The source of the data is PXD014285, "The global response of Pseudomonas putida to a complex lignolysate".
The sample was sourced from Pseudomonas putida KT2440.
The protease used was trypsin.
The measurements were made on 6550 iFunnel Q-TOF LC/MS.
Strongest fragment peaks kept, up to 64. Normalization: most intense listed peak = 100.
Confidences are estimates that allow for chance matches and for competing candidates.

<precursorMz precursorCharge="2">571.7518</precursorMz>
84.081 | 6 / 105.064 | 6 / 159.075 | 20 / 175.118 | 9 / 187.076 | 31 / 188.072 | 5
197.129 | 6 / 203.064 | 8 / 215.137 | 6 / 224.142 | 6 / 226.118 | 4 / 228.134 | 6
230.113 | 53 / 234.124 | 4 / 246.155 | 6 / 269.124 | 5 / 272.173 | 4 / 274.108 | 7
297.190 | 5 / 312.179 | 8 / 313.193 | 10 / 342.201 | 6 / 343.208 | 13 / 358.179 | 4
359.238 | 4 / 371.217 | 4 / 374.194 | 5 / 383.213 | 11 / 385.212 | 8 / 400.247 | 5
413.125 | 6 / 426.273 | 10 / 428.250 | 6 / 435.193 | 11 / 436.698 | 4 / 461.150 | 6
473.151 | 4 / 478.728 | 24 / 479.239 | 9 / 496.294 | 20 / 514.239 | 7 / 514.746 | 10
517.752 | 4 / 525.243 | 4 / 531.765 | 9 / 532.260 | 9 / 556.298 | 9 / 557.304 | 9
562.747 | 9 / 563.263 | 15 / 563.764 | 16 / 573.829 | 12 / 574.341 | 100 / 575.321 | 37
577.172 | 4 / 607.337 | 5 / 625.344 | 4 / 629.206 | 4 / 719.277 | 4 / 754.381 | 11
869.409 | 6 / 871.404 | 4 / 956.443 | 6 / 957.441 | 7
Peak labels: y(1) +R = 175.118; y(2) +H = 312.179; y(3) +A = 383.213; y(4) +I = 496.294; y(5) +E = 625.344; y(6) +E = 754.381; y(7) +D = 869.409; y(8) +S = 956.443; y(8)^2+ = 478.728; y(9)^2+ +A = 514.239; b(3) +DAS = 274.108; y(5)-H2O = 607.337; b(6)-H2O = 629.206; a(2) = 159.075; parent-H2O^2+ = 562.747; int. SDEE = 461.150; y(8) isotope = 957.441
Leading candidate: DASDEEIAHR
Est. probability: 99%
Chemical formula: C45H71N15O20
Calculated monoisotopic mass: 1141.5000 Da
Share of listed intensity explained: 24%
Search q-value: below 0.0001
Taxon: Pseudomonas putida
Residues the ladder does not order: none